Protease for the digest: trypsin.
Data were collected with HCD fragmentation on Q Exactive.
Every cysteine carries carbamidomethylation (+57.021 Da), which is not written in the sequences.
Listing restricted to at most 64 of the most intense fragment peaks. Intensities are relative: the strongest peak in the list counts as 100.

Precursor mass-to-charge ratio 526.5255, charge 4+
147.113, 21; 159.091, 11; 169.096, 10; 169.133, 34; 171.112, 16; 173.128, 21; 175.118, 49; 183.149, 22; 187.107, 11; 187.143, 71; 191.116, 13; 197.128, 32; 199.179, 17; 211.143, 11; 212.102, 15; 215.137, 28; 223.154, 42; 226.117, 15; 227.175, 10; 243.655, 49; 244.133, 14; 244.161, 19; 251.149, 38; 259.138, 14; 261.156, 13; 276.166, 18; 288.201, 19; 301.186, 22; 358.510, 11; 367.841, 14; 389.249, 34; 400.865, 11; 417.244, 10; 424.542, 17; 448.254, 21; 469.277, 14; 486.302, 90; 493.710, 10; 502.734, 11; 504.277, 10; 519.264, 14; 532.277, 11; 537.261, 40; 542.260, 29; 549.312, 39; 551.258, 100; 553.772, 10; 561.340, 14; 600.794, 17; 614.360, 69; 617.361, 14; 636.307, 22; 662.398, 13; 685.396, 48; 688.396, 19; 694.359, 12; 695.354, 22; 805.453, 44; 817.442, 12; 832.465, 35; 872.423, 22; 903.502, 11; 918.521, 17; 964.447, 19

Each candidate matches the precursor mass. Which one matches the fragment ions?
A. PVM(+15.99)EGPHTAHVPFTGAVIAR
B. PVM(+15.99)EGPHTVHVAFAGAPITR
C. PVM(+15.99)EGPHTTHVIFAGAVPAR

PVM(+15.99)EGPHTVHVAFAGAPITR, labeled B.

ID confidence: strong
Could also be: PVMEGP(+15.99)HTVHVAFAGAPITR - very weak
Fragment ions (top candidate):
m/z 175.12: y1
m/z 276.17: y2
m/z 389.25: y3
m/z 486.30: y4
m/z 243.66: y4++
m/z 614.36: y6
m/z 685.40: y7
m/z 832.47: y8
m/z 903.50: y9
m/z 197.13: b2
m/z 964.45: b9
m/z 551.26: b10++
m/z 367.84: b10+++
m/z 600.79: b11++
m/z 400.87: b11+++
m/z 636.31: b12++
m/z 424.54: b12+++
m/z 259.14: y2-NH3
m/z 469.28: y4-NH3
m/z 169.13: a2
m/z 169.10: int(AP)
m/z 171.11: int(VA)
m/z 183.15: int(PI-CO)
m/z 187.14: int(IT-CO)
m/z 211.14: int(PI)
m/z 215.14: int(IT)
m/z 226.12: int(GAP)